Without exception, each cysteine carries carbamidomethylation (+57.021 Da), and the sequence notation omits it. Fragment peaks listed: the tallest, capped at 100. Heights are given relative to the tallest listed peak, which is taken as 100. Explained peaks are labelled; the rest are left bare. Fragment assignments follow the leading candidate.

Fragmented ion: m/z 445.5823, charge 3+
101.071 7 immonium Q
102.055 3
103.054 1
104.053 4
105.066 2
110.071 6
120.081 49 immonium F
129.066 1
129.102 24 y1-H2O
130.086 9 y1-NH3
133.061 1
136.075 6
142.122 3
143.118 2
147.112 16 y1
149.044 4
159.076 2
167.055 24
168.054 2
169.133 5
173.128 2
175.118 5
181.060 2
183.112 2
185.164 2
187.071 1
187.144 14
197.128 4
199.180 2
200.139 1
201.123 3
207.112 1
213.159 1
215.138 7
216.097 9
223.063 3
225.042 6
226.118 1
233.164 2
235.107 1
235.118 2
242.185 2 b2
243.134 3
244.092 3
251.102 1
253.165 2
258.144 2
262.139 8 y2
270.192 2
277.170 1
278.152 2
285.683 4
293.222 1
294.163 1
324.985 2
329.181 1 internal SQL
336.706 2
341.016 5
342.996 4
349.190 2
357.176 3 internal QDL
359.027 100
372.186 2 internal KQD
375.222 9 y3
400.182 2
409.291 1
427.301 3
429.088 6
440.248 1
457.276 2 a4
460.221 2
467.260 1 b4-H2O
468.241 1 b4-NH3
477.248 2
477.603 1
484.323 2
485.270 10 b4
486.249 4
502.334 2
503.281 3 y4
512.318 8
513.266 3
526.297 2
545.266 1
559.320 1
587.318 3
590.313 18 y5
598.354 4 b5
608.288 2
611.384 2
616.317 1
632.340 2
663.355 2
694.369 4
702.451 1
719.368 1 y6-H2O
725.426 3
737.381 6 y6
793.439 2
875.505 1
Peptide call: IKQDLFSQLDK
Posterior probability: 99%
PTMs: none; Formula: C60H99N15O19; Theoretical neutral mass: 1333.7242 Da; Precursor mass error: +0.7 ppm; Cleavages seen: 8 of 10; Organism: Sparus aurata

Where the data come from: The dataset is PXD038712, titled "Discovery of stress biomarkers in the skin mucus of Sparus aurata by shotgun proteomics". Species sampled: Sparus aurata. Protein digestion was performed with trypsin. The measurements were made on Q Exactive.